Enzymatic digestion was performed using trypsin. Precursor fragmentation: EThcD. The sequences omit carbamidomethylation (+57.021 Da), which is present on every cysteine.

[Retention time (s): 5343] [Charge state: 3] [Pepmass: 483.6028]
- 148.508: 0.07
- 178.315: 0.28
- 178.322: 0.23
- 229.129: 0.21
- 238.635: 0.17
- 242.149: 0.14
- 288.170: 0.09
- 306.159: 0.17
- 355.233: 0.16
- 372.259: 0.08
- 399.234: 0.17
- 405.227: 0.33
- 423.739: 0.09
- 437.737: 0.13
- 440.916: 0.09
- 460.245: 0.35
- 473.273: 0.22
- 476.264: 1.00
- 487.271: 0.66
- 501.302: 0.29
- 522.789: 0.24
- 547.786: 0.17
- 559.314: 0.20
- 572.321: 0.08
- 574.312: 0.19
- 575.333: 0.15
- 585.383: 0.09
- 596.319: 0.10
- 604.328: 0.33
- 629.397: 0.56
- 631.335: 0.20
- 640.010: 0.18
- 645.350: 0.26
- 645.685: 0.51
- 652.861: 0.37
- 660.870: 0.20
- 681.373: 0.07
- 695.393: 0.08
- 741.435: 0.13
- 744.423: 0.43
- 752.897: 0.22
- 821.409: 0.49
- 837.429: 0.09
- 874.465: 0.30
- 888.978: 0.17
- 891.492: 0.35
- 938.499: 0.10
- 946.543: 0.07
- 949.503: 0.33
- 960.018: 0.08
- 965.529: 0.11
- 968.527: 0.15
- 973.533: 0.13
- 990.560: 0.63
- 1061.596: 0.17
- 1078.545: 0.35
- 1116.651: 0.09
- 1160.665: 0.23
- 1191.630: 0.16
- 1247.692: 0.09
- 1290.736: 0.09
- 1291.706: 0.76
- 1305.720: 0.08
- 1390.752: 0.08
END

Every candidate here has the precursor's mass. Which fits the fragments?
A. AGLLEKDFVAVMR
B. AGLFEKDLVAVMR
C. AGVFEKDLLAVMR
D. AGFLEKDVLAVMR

The answer is A. Totals of matched b, y, c and z ions: 37 for A, 26 for B, 17 for C and 16 for D.

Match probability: 0.99
Assignments:
306.159 → y2
405.227 → y3
476.264 → y4
238.635 → y4^2
575.333 → y5
288.170 → y5^2
837.429 → y7
965.529 → y8
547.786 → y9^2
604.328 → y10^2
660.870 → y11^2
440.916 → y11^3
460.245 → z4
559.314 → z5
821.409 → z7
949.503 → z8
1078.545 → z9
1191.630 → z10
596.319 → z10^2
652.861 → z11^2
681.373 → z12^2
242.149 → b3
355.233 → b4
874.465 → b8
437.737 → b8^2
973.533 → b9
487.271 → b9^2
522.789 → b10^2
572.321 → b11^2
372.259 → c4
501.302 → c5
629.397 → c6
744.423 → c7
891.492 → c8
990.560 → c9
1061.596 → c10
1160.665 → c11
1291.706 → c12
1305.720 → z11+1